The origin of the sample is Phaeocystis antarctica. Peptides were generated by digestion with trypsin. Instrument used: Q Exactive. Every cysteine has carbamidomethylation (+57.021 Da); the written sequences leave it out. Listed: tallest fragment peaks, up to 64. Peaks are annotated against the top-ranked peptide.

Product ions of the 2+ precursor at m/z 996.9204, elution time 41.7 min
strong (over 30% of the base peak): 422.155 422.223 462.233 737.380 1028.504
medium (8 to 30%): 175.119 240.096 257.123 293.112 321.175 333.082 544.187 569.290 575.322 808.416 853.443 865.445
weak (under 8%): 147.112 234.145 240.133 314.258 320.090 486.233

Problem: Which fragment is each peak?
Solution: 147.112 -> y1 | 234.145 -> y2 | 240.133 -> int(APA) | 320.090 -> int(DM[Oxidation]G) | 321.175 -> y3 | 333.082 -> b3 | 422.223 -> y4 | 569.290 -> y5 | 737.380 -> y7 | 808.416 -> y8 | 865.445 -> y9 | 1028.504 -> y10

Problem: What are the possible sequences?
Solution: GCDM[Oxidation]GASNGVYGAPAFTSSK, confident, 99%